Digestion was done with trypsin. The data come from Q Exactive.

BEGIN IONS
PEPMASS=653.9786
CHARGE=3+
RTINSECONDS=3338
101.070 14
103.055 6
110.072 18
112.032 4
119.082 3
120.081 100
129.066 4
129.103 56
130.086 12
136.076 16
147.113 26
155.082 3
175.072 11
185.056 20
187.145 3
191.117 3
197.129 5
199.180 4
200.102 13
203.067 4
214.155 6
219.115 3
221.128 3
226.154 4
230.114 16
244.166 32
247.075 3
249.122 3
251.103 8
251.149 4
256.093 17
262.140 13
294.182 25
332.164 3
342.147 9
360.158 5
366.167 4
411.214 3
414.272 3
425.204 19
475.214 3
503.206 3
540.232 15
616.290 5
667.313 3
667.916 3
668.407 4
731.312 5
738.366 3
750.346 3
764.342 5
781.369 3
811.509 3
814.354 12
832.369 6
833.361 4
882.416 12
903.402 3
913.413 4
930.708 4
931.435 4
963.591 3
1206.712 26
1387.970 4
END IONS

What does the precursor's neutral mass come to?
A neutral mass of 1958.914 Da follows from (m/z − 1.00728) × 3.

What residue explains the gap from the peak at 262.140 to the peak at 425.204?
For a gap of 163.064, the match is tyrosine (Y), with residue mass 163.063.

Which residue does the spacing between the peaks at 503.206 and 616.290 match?
The residue matching the gap of 113.084 is leucine or isoleucine (L/I), residue mass 113.084.

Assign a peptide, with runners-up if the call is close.
AFM(+15.99)HLDTVFTQIDYDK (prob. 99%)

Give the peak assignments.
101.070 -> Q immonium; 110.072 -> H immonium; 120.081 -> F immonium; 129.103 -> y1-18; 130.086 -> y1-17; 136.076 -> Y immonium; 147.113 -> y1; 191.117 -> a2; 219.115 -> b2; 221.128 -> int(FT-28); 230.114 -> int(TQ); 249.122 -> int(FT); 251.149 -> int(HL); 262.140 -> y2; 366.167 -> b6^2+; 425.204 -> y3; 475.214 -> a4; 503.206 -> b4; 540.232 -> y4; 616.290 -> b5; 731.312 -> b6; 764.342 -> y6-17; 781.369 -> y6; 814.354 -> b7-18; 832.369 -> b7; 882.416 -> y7; 913.413 -> b8-18; 931.435 -> b8

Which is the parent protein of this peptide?
Arginine deiminase (arcA, S6A2A1, Treponema pedis), residues 268 to 283.